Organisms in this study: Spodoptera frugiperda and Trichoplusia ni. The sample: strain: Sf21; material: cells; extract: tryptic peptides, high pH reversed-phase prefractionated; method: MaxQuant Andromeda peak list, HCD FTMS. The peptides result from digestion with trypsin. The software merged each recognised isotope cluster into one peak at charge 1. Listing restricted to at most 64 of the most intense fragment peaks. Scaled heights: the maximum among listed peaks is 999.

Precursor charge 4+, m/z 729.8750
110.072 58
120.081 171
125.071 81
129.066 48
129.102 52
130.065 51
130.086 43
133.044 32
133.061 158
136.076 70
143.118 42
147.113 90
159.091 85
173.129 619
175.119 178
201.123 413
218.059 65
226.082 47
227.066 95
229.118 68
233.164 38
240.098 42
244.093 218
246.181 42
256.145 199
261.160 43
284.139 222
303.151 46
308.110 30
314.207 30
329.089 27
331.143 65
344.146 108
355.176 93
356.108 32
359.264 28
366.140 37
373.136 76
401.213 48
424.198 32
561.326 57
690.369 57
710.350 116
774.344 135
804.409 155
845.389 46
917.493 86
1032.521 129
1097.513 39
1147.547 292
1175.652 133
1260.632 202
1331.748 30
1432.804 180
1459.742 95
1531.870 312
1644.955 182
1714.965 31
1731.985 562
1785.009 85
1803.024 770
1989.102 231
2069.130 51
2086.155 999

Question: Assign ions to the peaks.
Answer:
imm H	110.072
imm C(cam)	133.044
imm W	159.091
SL-CO internal	173.129
y1	175.119
SL internal	201.123
C(cam)G internal	218.059
b2-H2O	226.082
b2-NH3	227.066
VE internal	229.118
b2	244.093
PW-CO internal	256.145
PW internal	284.139
LVT internal	314.207
C(cam)GI internal	331.143
PWA internal	355.176
b3-NH3	356.108
b3	373.136
y10	1175.652
y11	1331.748
y12	1432.804
y13	1531.870
y14	1644.955
y15-NH3	1714.965
y15	1731.985
y16-H2O	1785.009
y16	1803.024
y17	1989.102
y18-NH3	2069.130
y18	2086.155

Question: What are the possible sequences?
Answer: DQEQC(cam)GIPWASLVTRPPQHTLVVER, 98%

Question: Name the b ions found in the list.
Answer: b2 and b3.